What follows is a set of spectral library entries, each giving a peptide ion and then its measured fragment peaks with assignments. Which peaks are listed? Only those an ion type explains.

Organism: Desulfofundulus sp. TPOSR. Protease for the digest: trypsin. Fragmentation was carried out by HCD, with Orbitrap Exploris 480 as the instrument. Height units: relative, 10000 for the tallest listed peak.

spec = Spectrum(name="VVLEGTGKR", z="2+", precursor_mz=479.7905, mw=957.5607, msms={102.055: (608, "immonium E"), 171.150: (5359, "a2"), 175.119: (1101, "y1"), 199.145: (3643, "b2"), 312.228: (444, "b3"), 380.721: (2567, "y7 2+"), 430.254: (1518, "y8 2+"), 518.306: (3544, "y5"), 647.350: (4397, "y6"), 743.406: (487, "y7-NH3"), 760.435: (10000, "y7"), 859.506: (938, "y8")})
Conf.: 0.99

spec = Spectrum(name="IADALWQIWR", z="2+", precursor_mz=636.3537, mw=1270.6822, msms={157.134: (3459, "a2"), 175.120: (2105, "y1"), 185.129: (3042, "b2"), 258.110: (1794, "internal ADA"), 300.158: (3009, "b3"), 361.200: (2083, "y2"), 371.195: (2329, "b4"), 474.285: (1702, "y3"), 602.346: (4144, "y4"), 771.409: (731, "y5-NH3"), 788.427: (10000, "y5"), 901.516: (3267, "y6"), 972.551: (2916, "y7"), 1087.568: (7130, "y8"), 1158.618: (4472, "y9")})
Conf.: 0.99

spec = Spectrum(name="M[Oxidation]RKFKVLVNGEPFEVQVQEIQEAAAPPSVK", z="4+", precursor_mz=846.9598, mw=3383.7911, msms={101.071: (996, "immonium Q"), 129.103: (842, "y1-H2O"), 147.114: (446, "y1"), 228.134: (964, "internal VQ"), 242.151: (561, "internal IQ"), 258.109: (1437, "internal QE"), 329.147: (507, "internal QEA"), 357.180: (464, "internal EVQ"), 374.173: (554, "internal EPF"), 430.267: (840, "y4"), 490.267: (673, "y10-H2O 2+"), 509.306: (710, "y5-H2O"), 527.320: (10000, "y5"), 564.640: (732, "b14 3+"), 597.663: (591, "b15 3+"), 598.359: (2673, "y6"), 640.347: (1112, "b16 3+"), 659.870: (1531, "b11 2+"), 669.397: (2103, "y7"), 673.368: (714, "b17 3+"), 716.057: (375, "b18 3+"), 740.432: (1909, "y8"), 759.070: (940, "b19 3+"), 781.932: (864, "b13 2+"), 869.479: (2020, "y9"), 882.466: (1048, "b22 3+"), 895.992: (2155, "b15 2+"), 896.487: (2908, "b15 2+ isotope"), 906.148: (481, "b23 3+"), 960.018: (4395, "b16 2+"), 980.519: (413, "y10-NH3"), 997.534: (1642, "y10"), 1001.040: (453, "b17-NH3 2+"), 1009.556: (1837, "b17 2+"), 1073.586: (1050, "b18 2+"), 1110.623: (587, "y11"), 1138.104: (2017, "b19 2+"), 1194.647: (1003, "b20 2+"), 1239.668: (709, "y12"), 1318.743: (526, "b11"), 1367.713: (462, "y13")})
Conf.: 0.99

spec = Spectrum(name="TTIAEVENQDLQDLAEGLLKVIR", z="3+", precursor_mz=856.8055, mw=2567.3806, msms={157.134: (891, "internal IA-CO"), 175.107: (1751, "a2"), 175.123: (1344, "y1"), 185.093: (3729, "b2-H2O"), 185.128: (1297, "internal IA"), 201.088: (1159, "internal AE"), 201.124: (705, "internal EV-CO"), 203.103: (4532, "b2"), 215.140: (914, "internal TI"), 229.120: (1104, "internal EV"), 288.205: (1809, "y2"), 298.177: (6365, "b3-H2O"), 314.171: (1817, "internal IAE"), 316.187: (1866, "b3"), 387.221: (1495, "b4"), 387.274: (2602, "y3"), 413.244: (1020, "internal IAEV"), 488.275: (1041, "a5"), 498.262: (942, "b5-H2O"), 515.369: (1915, "y4"), 516.270: (1599, "b5"), 734.446: (1451, "y13 2+"), 798.567: (4275, "y7"), 913.022: (4711, "y16 2+"), 913.517: (5808, "y16 2+ isotope"), 927.605: (1878, "y8"), 968.529: (2634, "y17-H2O 2+"), 969.037: (3485, "y17-NH3 2+"), 977.541: (7446, "y17 2+"), 978.038: (10000, "y17 2+ isotope"), 998.643: (3956, "y9"), 1018.548: (901, "y18-NH3 2+"), 1027.074: (5594, "y18 2+"), 1027.578: (8844, "y18 2+ isotope"), 1083.088: (1963, "y19-NH3 2+"), 1091.615: (3616, "y19 2+"), 1111.718: (2781, "y10"), 1127.127: (6949, "y20 2+"), 1183.647: (3166, "y21 2+"), 1226.754: (2867, "y11"), 1354.816: (2168, "y12"), 1582.906: (1241, "y14")})
Conf.: 0.99